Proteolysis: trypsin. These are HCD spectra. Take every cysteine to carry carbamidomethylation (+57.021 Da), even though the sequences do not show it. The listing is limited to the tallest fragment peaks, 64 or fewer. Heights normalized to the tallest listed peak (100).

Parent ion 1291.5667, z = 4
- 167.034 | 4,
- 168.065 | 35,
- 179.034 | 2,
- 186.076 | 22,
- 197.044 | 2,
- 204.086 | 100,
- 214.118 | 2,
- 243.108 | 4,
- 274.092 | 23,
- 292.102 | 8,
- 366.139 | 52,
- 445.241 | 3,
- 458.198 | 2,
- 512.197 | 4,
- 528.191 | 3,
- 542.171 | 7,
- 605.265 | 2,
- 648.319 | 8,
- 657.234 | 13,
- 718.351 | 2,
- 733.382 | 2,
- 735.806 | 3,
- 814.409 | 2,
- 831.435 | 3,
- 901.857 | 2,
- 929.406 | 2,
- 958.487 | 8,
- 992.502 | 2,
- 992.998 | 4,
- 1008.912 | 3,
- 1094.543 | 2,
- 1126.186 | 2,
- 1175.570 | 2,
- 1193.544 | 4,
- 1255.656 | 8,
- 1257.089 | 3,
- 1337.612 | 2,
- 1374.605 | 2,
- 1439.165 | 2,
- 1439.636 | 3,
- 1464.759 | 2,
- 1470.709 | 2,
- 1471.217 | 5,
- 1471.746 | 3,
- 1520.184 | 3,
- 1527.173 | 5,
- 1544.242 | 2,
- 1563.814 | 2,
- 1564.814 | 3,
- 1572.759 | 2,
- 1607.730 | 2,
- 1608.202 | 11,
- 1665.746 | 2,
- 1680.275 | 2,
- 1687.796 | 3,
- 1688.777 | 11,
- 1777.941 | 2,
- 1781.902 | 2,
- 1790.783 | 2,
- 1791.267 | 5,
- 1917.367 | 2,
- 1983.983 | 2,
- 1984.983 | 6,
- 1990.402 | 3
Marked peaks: no ion series assigned
Hits: not identified
Precursor neutral mass: 5162.238 Da